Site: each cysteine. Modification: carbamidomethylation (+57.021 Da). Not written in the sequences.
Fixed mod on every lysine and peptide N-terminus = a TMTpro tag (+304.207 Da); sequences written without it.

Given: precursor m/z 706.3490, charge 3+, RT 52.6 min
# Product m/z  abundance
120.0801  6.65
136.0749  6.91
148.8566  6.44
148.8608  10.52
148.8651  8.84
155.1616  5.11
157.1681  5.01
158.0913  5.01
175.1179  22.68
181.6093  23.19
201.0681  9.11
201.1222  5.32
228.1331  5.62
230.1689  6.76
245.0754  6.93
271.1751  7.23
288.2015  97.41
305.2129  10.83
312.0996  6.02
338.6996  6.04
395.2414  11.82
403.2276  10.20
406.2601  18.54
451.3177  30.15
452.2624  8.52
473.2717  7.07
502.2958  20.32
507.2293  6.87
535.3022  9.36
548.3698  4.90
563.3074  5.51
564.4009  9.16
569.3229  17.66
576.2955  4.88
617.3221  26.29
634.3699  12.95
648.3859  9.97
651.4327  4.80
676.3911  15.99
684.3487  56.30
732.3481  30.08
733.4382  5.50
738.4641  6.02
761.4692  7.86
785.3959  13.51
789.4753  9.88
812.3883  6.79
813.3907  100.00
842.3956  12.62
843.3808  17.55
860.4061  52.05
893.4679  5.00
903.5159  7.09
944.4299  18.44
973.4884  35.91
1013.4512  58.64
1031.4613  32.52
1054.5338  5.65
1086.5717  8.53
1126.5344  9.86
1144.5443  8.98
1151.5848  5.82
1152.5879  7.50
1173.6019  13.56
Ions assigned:
- 136.07: imm(Y)
- 158.09: y1-NH3
- 175.12: y1
- 201.12: internal SL
- 245.08: internal DE
- 271.18: y2-NH3
- 288.20: y2
- 305.21: cleaved tag
- 403.23: y3
- 406.26: b1
- 502.30: y4
- 569.32: b2
- 617.32: y5
- 684.35: b3
- 732.35: y6
- 785.40: a4
- 813.39: b4
- 842.40: y7-H2O
- 843.38: y7-NH3
- 860.41: y7
- 944.43: b5
- 973.49: y8
- 1013.45: b6-H2O
- 1031.46: b6
- 1086.57: y9
- 1126.53: b7-H2O
- 1144.54: b7
- 1173.60: y10
Assignment: TYDEMSLIQDDVDLR
Confidence: high
Elemental formula: C84[13C]7H146N20[15N]2O33S | Theoretical neutral mass: 2116.0319 Da | Precursor error: -3.2 ppm | Bond coverage: 14 of 14 | Protein match: Transmembrane prolyl 4-hydroxylase (P4HTM, Q9NXG6) | Protein positions: 384-398 | Neutral mass: 2116.025 Da

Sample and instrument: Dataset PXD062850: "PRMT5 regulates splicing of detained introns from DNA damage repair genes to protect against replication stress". The sample originates from Homo sapiens. Sample conditions: material: Merkel cell carcinoma cells. Digest: trypsin. MS2 spectra: HCD, acquired on Orbitrap Eclipse.